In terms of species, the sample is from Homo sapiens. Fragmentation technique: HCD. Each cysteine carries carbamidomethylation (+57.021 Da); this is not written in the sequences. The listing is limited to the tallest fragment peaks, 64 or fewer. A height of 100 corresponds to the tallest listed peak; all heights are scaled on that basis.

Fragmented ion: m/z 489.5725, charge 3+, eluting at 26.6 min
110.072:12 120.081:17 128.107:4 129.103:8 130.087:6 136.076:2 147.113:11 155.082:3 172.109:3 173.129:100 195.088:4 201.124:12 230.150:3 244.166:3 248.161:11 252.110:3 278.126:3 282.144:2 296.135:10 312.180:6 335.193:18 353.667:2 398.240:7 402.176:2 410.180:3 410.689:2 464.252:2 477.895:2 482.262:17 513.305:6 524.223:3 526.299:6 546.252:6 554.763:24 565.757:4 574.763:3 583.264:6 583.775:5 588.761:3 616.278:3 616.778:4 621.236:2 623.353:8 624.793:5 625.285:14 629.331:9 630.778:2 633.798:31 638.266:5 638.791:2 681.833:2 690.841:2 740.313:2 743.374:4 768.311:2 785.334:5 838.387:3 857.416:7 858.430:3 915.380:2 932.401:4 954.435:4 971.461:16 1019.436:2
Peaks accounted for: y(1) +K at 147.113, y(2) +T at 248.161, y(3) +S at 335.193, y(4) +F at 482.262, y(5) +F at 629.331, y(6) +N at 743.374, y(7) +N at 857.416, y(8) +N at 971.461, y(9) 2+ +H at 554.763, y(11) 2+ +TG at 633.798, b(2) +SL at 201.124, b(8) at 838.387, y(1)-H2O at 129.103, y(1)-NH3 at 130.087, y(2)-H2O at 230.150, y(4)-H2O at 464.252, y(8)-NH3 at 954.435, y(9)-NH3 2+ at 546.252, y(10)-NH3 2+ at 574.763, y(11)-H2O 2+ at 624.793, y(11)-NH3 2+ at 625.285, y(12)-NH3 2+ at 681.833, b(7)-H2O 2+ at 353.667, b(8)-H2O 2+ at 410.689, a(2) at 173.129, GH internal at 195.088, HN internal at 252.110, TGH-H2O internal at 278.126, TGH internal at 296.135, TGHN internal at 410.180, imm(H) at 110.072, imm(F) at 120.081
Rank 1: SLTGHNNNFFSTK
ID confidence: secure
PTMs: none
Elemental formula: C64H95N19O21
Mass error: +0.5 ppm
Share of listed intensity explained: 77%
Cleavages seen: 10 of 12
Protein match: Ficolin-1 (FCN1, O00602)
Neutral mass: 1465.696 Da